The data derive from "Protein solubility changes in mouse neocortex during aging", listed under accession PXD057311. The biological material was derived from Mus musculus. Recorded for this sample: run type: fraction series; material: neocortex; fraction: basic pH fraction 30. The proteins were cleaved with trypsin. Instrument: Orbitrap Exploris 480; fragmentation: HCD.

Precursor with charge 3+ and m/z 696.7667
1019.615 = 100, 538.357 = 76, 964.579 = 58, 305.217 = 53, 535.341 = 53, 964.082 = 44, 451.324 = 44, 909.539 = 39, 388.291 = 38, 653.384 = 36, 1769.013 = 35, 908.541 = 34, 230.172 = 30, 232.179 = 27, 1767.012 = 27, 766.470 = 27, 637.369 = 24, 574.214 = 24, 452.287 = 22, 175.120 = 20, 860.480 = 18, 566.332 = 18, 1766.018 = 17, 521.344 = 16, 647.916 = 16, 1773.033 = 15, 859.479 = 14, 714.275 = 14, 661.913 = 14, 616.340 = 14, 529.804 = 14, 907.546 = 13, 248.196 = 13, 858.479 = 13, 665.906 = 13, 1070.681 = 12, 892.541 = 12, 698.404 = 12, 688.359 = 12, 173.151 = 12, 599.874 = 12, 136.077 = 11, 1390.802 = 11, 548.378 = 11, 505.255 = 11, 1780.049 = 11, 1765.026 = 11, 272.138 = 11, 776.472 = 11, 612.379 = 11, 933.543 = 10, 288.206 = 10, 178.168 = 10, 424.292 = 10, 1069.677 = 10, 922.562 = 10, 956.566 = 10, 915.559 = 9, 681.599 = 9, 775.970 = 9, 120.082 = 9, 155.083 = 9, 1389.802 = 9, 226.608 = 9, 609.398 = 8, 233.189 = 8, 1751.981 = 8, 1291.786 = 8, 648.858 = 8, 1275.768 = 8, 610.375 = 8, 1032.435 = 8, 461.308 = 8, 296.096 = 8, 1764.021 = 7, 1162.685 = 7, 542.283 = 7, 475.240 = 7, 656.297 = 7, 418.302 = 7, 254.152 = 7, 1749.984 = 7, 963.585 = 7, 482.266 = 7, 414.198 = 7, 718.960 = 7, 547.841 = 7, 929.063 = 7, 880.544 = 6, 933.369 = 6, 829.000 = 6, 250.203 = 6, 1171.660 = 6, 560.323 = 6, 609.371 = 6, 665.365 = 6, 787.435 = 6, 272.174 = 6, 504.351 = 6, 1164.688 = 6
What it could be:
* (tmtpro)-FNAK(tmtpro)PGVIDSK(tmtpro)	99%
Modifications: a TMTpro tag on the N-terminus, a TMTpro tag on K4 and a TMTpro tag on K11; Mass error: +10.6 ppm; Share of listed intensity explained: 36%; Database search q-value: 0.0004; Precursor neutral mass: 2087.278 Da; Residues whose order the peaks leave open: none
Ion assignments:
  120.082 imm(F)
  254.152 int. PGV
  305.217 tag ion
  424.292 a1
  451.324 y1
  452.287 b1
  482.266 int. PGVID
  535.341 b4 2+
  538.357 y2
  566.332 b2
  609.371 a3
  612.379 b6 2+
  637.369 b3
  653.384 y3
  661.913 b7 2+
  766.470 y4
  775.970 b9 2+
  776.472 b9 2+ isotope
  922.562 y6
  1019.615 y7
  1069.677 b4
  1070.681 b4 isotope